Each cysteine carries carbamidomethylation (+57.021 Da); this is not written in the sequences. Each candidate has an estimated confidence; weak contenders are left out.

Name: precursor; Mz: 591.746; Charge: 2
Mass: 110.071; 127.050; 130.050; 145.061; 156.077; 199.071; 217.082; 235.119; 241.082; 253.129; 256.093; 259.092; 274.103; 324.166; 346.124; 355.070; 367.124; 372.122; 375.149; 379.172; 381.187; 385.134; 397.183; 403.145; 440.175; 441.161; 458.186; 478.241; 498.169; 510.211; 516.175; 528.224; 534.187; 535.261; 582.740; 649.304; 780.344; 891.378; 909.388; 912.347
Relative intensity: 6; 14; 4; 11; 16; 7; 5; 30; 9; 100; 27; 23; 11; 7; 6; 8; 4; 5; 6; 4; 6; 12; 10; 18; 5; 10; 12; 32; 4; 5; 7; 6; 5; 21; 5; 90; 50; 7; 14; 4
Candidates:
#1 GSEEMGGGPGAPH | confident
Modifications: none
Calculated monoisotopic mass: 1181.4771 Da
Bond coverage: 10 of 12
Source protein: Tumor necrosis factor ligand superfamily member 11 (TNFSF11, O14788)
Species: Homo sapiens
Order not shown by the fragments: G1-S2
Interpreted peaks: y2 253.129; y8 649.304; y9 780.344; y5 478.241; y2-18 235.119; b3-18 256.093; internal EE 259.092; y6 535.261; b4 403.145; y1 156.077; b2-18 127.050; y10 909.388; b4-18 385.134; b3 274.103; b2 145.061; internal EE-18 241.082; y10-18 891.378; y3 324.166; internal SE-18 199.071; b5-18 516.175; y4 381.187; internal SEE 346.124; imm. H 110.071; a4 375.149; internal SE 217.082; b5 534.187; p-18^2+ 582.740; b11-18 912.347

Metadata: The material is from Homo sapiens. Note that fragmentation was by HCD.